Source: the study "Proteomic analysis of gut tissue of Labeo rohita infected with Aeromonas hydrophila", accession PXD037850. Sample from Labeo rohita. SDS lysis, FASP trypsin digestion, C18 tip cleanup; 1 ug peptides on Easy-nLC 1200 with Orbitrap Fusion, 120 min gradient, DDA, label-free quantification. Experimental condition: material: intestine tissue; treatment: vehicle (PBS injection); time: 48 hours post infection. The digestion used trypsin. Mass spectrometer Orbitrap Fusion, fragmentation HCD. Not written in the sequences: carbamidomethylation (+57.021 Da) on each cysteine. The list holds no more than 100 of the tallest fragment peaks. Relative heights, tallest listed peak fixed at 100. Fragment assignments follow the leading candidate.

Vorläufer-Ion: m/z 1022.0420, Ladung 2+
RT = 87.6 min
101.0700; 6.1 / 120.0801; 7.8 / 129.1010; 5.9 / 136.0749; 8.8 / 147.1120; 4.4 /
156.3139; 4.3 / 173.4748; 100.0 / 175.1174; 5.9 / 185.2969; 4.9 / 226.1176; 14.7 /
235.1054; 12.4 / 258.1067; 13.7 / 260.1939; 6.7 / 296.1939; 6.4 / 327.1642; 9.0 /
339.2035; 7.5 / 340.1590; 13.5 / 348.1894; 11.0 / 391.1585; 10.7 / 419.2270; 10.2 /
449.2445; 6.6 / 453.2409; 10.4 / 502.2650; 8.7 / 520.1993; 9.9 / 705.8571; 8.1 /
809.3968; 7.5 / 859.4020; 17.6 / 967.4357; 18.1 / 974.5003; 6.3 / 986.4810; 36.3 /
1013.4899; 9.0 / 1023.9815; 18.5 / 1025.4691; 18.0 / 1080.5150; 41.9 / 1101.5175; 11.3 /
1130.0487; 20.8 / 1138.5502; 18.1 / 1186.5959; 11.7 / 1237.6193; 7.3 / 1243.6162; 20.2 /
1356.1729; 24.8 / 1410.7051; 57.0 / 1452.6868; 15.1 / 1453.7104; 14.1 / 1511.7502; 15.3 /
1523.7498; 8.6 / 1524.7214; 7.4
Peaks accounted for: 1410.7051 [y12], 986.4810 [y8], 1511.7502 [y13], 1101.5175 [y9], 348.1894 [b3], 419.2270 [b4], 136.0749 [imm Y], 705.8571 [y12 2+], 101.0700 [imm Q], 175.1174 [y1]
Candidate: YLAALTPIVDPEELNQTR 90%
Mods: none
Theoretical neutral mass: 2042.0684 Da
Precursor error: +0.5 ppm
Explained intensity: 24%
Backbone bonds with an ion: 7 of 17
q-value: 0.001
Observed mass: 2042.069 Da